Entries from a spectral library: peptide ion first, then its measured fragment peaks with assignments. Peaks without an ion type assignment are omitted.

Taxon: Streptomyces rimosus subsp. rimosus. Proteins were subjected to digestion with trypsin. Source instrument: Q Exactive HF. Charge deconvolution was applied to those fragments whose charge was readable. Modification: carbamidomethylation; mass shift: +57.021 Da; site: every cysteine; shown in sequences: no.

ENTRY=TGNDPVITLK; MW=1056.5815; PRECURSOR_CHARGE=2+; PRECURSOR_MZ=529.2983
# m/z	norm. int.	label
74.061	0.76	a1
84.082	0.07	immonium K-NH3
86.097	0.31	immonium L/I
87.056	0.43	immonium N
129.103	0.16	y1-H2O
130.087	0.12	y1-NH3
131.082	0.31	a2
147.113	0.30	y1
159.077	0.50	b2
169.134	0.09	int PV-CO
172.072	0.10	int GN
185.166	0.18	int VI-CO
197.129	0.19	int PV
202.083	0.07	int ND-CO
213.160	0.07	int VI
230.078	0.15	int ND
260.198	0.13	y2
273.120	0.16	b3
287.100	0.08	int GND
310.214	0.15	int PVI
312.156	0.06	int DPV
361.246	0.48	y3
371.121	0.05	b4-NH3
388.147	0.18	b4
411.262	0.14	int PVIT
474.331	0.29	y4
573.401	0.12	y5
670.451	1.00	y6
785.479	0.17	y7
899.527	0.11	y8
939.516	0.06	y9-NH3
956.546	0.11	y9
$$$$
Confidence in the match: secure

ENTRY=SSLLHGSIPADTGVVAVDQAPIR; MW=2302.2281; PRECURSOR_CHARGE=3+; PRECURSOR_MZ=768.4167
# m/z	norm. int.	label
175.120	0.18	y1
284.124	0.17	int PAD
385.256	0.18	y3
456.295	0.14	y4
584.356	0.38	y5
682.354	0.18	b7
699.378	0.60	y6
777.428	0.31	b8-H2O
795.438	0.49	b8
798.449	0.62	y7
869.486	1.00	y8
968.556	0.71	y9
1218.619	0.42	b13-H2O
1236.626	0.58	b13
1335.694	0.19	b14
$$$$
Confidence in the match: secure

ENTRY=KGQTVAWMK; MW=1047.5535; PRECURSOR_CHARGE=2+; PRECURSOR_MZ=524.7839
# m/z	norm. int.	label
74.061	0.03	immonium T
84.082	1.00	immonium K-NH3
101.072	0.04	immonium Q
101.108	0.09	a1
104.054	0.29	immonium M
129.103	0.63	y1-H2O
130.087	0.25	y1-NH3
147.113	0.46	y1
159.092	0.24	immonium W
169.098	0.03	b2-NH3
186.124	0.05	b2
258.125	0.05	int AW
278.154	0.22	y2
297.156	0.04	b3-NH3
464.235	0.12	y3
514.302	0.05	b5
535.272	0.11	y4
568.311	0.04	b6-NH3
585.338	0.15	b6
634.339	0.06	y5
735.388	0.10	y6
753.400	0.07	b7-H2O
771.420	0.16	b7
863.447	0.04	y7
902.454	0.05	b8
920.471	0.21	y8
1048.566	0.43	precursor
$$$$
Confidence in the match: secure